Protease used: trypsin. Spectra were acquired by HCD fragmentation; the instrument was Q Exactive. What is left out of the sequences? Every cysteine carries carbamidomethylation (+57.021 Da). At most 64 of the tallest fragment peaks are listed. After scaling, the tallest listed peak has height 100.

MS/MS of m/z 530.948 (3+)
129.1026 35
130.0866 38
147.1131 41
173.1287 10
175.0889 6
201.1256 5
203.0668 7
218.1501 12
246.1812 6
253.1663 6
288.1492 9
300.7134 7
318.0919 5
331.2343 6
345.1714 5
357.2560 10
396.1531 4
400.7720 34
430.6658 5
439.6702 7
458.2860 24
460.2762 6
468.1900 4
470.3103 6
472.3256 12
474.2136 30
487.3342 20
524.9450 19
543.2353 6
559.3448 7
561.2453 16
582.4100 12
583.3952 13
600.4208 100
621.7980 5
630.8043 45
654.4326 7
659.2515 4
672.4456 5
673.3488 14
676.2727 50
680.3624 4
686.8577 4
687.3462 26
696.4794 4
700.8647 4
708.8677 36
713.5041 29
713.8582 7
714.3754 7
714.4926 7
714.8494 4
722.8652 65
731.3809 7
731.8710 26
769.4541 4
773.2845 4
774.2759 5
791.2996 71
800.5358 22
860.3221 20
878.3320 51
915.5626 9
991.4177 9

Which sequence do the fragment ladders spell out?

The 3+ precursor at m/z 530.948 corresponds to a neutral mass of 1589.822 Da.

y ions in order from the C-terminus, measured from water plus a proton (19.018):
y1 147.1131: +128.0953 = K
y2 218.1501: +71.0370 = A
y3 331.2343: +113.0842 = L/I
y4 487.3342: +156.0999 = R
y5 600.4208: +113.0866 = L/I
y6 713.5041: +113.0833 = L/I
y7 800.5358: +87.0317 = S
y8 915.5626: +115.0268 = D
Step from the final y ion to the whole peptide (MH+): 675.27 = residues not identified by this step

b series from the N-terminal end, starting value H+ (1.007):
b2 288.1492: +287.1419 = a gap, perhaps M + R, or T + W
b3 345.1714: +57.0222 = G
b4 474.2136: +129.0422 = E
b5 561.2453: +87.0317 = S
b6 676.2727: +115.0274 = D
b7 791.2996: +115.0269 = D
b8 878.3320: +87.0324 = S
b9 991.4177: +113.0857 = L/I

Putting the steps together: {287.1419}GESDDSLLRLAK. This is not a full sequence. Any L could be I.

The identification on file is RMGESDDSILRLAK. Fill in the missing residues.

287.1419: RM, 287.142 by calculation
Its calculated mass is 1589.820 Da, and the precursor gives 1589.822.

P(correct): 0.99
Ions assigned: 147.11 -> y1, 218.15 -> y2, 331.23 -> y3, 487.33 -> y4, 600.42 -> y5, 300.71 -> y5^2, 713.50 -> y6, 357.26 -> y6^2, 800.54 -> y7, 400.77 -> y7^2, 915.56 -> y8, 458.29 -> y8^2, 288.15 -> b2, 345.17 -> b3, 474.21 -> b4, 561.25 -> b5, 676.27 -> b6, 791.30 -> b7, 396.15 -> b7^2, 878.33 -> b8, 439.67 -> b8^2, 991.42 -> b9, 630.80 -> b11^2, 687.35 -> b12^2, 722.87 -> b13^2, 129.10 -> y1-H2O, 130.09 -> y1-NH3, 201.13 -> y2-NH3, 470.31 -> y4-NH3, 583.40 -> y5-NH3, 696.48 -> y6-NH3, 708.87 -> y13-H2O^2, 543.24 -> b5-H2O, 659.25 -> b6-NH3, 773.28 -> b7-H2O, 774.28 -> b7-NH3, 860.32 -> b8-H2O, 430.67 -> b8-H2O^2, 621.80 -> b11-H2O^2, 713.86 -> b13-H2O^2, 524.95 -> p-H2O^3, 203.07 -> int SD, 318.09 -> int SDD